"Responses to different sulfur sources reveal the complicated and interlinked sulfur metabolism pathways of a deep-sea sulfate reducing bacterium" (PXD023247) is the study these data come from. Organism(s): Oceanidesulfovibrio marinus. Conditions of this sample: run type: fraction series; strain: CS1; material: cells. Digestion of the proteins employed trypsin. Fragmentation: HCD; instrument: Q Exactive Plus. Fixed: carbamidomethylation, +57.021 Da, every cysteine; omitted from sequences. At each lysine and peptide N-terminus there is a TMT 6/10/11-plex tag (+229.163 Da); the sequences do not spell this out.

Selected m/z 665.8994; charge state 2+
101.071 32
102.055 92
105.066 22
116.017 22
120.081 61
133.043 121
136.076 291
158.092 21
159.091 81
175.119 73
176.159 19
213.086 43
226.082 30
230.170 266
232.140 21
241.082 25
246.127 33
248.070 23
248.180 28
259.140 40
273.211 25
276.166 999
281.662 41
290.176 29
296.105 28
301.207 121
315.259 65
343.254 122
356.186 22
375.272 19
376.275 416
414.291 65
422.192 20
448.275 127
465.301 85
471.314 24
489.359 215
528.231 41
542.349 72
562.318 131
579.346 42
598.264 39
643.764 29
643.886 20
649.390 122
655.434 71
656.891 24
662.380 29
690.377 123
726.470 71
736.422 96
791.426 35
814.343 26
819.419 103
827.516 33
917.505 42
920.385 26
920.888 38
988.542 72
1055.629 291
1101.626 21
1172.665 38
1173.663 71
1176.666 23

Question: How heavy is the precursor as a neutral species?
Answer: Multiplying (m/z − 1.00728) by 2 gives a neutral mass of 1329.784 Da.

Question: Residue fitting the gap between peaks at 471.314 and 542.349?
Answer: The observed gap, 71.035, agrees with the residue mass of alanine (A), 71.037.

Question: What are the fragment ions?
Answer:
y2: 276.166
b9: 1055.629
intact tag: 230.170
b1: 343.254
y1: 175.119
b4: 542.349
y10: 988.542
b5: 655.434
b6: 726.470
b2: 414.291
a1: 315.259
y9: 917.505
y2-NH3: 259.140
b7: 827.516
b3: 471.314
prec-H2O++: 656.891
y1-NH3: 158.092

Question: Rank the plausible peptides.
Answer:
  LAGALATLDTR, 99%

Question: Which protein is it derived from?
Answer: Chemotaxis protein (DQK91_13875, A0A6P1ZE19), residues 489 to 499.

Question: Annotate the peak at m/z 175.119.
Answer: m/z 175.119 is labelled y1, which refers to the last residue (R), charge 1+.

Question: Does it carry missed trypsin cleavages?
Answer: No missed sites.

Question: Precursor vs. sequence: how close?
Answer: A theoretical m/z of 665.8982 puts the error at +1.8 ppm.